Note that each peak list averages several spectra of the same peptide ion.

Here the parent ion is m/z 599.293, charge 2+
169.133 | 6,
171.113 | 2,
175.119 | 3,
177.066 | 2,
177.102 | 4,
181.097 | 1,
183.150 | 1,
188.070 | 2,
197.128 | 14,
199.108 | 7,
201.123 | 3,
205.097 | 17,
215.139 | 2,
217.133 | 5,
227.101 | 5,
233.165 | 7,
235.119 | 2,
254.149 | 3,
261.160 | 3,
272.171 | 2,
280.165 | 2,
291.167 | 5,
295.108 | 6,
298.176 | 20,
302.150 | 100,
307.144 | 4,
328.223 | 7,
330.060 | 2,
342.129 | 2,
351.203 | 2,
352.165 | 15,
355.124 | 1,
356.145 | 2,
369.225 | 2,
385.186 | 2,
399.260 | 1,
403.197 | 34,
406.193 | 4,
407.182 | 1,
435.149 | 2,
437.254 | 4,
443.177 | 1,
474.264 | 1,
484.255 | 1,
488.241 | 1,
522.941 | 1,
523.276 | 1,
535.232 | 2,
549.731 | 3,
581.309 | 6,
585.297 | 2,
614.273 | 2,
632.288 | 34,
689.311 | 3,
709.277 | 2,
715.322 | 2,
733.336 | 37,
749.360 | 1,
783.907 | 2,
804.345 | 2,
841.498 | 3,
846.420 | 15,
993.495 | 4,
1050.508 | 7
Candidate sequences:
#1 FGFITPEDGSK	firm
Explained intensity: 35%; Organism: Escherichia coli
Fragment ions: y_3 at 291.17 | y_4 at 406.19 | y_5 at 535.23 | y_6 at 632.29 | y_7 at 733.34 | y_8 at 846.42 | y_9 at 993.50 | y_10 at 1050.51 | b_2 at 205.10 | b_3 at 352.17 | y_6-H2O at 614.27 | y_7-H2O at 715.32 | y_9-H2O++ at 488.24 | a_2 at 177.10 | internal-PED at 342.13 | internal-TPED at 443.18

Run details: The material is from Escherichia coli. The fragments were produced by HCD.